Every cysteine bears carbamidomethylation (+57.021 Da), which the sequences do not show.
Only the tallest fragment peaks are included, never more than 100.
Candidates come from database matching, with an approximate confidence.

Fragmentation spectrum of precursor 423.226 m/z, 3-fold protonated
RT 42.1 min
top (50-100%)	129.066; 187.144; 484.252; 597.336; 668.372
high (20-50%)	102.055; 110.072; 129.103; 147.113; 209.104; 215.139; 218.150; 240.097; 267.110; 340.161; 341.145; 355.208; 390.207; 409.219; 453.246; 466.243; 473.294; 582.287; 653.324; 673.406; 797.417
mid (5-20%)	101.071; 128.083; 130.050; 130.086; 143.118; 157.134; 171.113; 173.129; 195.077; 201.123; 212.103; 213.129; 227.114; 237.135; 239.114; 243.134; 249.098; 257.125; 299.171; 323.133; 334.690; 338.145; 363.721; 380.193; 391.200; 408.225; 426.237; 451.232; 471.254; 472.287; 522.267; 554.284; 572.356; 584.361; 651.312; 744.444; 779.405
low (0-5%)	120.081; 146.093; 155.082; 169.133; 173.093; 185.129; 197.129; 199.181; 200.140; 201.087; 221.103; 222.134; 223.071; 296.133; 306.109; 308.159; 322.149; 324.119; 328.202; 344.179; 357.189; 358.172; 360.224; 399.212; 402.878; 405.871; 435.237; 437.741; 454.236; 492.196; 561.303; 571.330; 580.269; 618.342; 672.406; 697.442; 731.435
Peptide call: QQTIEALEHAK - 0.99
Mods: none
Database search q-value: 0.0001
Protein: Translation initiation factor IF-2 (infB, P55972)
Protein positions: 531-541
Species: Helicobacter pylori
Stretches of unproven order: none
Labelled peaks: 187.144 [internal-TI-CO]; 668.372 [y6]; 597.336 [y5]; 484.252 [y4]; 797.417 [y7]; 102.055 [E immonium]; 110.072 [H immonium]; 390.207 [y7-H2O²⁺]; 355.208 [y3]; 240.097 [b2-NH3]; 582.287 [b5-H2O]; 340.161 [b3-H2O]; 215.139 [internal-TI]; 341.145 [b3-NH3]; 267.110 [internal-EH]; 218.150 [y2]; 129.103 [y1-H2O]; 147.113 [y1]; 209.104 [internal-HA]; 453.246 [b4-H2O]; 466.243 [y4-H2O]; 653.324 [b6-H2O]; 130.086 [y1-NH3]; 779.405 [y7-H2O]; 338.145 [internal-EHA]; 239.114 [b2-H2O]; 249.098 [internal-EH-H2O]; 243.134 [internal-IE]; 299.171 [y5²⁺]; 101.071 [a1]; 451.232 [internal-ALEH]; 157.134 [internal-AL-CO]; 380.193 [internal-LEH]; 257.125 [b2]; 201.123 [y2-NH3]; 334.690 [y6²⁺]; 471.254 [b4]; 173.093 [internal-EA-CO]; 399.212 [y7²⁺]; 344.179 [internal-TIE]; 197.129 [internal-TI-H2O]; 358.172 [b3]; 201.087 [internal-EA]; 200.140 [y2-H2O]; 561.303 [y10-H2O²⁺]; 185.129 [internal-AL]

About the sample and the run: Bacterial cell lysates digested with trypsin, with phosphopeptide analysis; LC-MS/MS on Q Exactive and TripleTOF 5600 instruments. Recorded for this sample: organism: Helicobacter pylori. Digestion enzyme: trypsin.